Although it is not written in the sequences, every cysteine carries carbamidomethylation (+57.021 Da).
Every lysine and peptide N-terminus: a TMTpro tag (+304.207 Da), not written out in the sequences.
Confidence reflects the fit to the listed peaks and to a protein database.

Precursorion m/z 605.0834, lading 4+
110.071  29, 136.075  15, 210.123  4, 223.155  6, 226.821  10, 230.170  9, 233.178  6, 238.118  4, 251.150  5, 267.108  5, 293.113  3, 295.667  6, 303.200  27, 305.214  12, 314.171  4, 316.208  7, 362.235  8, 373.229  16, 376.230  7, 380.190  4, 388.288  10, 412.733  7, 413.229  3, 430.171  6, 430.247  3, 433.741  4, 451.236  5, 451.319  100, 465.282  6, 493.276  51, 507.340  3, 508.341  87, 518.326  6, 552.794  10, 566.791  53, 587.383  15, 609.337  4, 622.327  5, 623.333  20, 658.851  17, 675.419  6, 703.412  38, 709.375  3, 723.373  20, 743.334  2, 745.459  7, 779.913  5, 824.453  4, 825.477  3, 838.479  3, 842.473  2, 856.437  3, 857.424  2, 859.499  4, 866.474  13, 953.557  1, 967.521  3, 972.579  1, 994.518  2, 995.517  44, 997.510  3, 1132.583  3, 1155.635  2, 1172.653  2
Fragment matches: H immonium = 110.071 | Y immonium = 136.075 | int. HI-CO = 223.155 | int. GT(-h2o)P = 238.118 | int. HI = 251.150 | int. EH = 267.108 | int. YE = 293.113 | y3++ = 303.200 | cleaved tag = 305.214 | int. IAE = 314.171 | b1 = 362.235 | y5++ = 373.229 | int. EHI = 380.190 | int. YEH = 430.171 | y6++ = 430.247 | y1 = 451.319 | a2 = 465.282 | b2 = 493.276 | y2 = 508.341 | b7++ = 566.791 | y3-H2O = 587.383 | b8++ = 623.333 | b9++ = 658.851 | a4 = 675.419 | b4 = 703.412 | b10++ = 723.373 | b11++ = 779.913 | a5 = 838.479 | y6-NH3 = 842.473 | b13-H2O++ = 856.437 | y6 = 859.499 | b5 = 866.474 | a6 = 967.521 | y7 = 972.579 | b6 = 995.517 | b7 = 1132.583 | y9-NH3 = 1155.635 | y9 = 1172.653
Candidates, best first:
* GMPLYEHIAELNGT(-h2o)PGK (confidence 85%)
Theoretical neutral mass: 2416.3070 Da | Matched intensity: 83% | Backbone bonds with an ion: 14 of 16 | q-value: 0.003 | Neutral mass: 2416.304 Da

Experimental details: The protease used was trypsin. For these measurements the instrument was Orbitrap Fusion Lumos.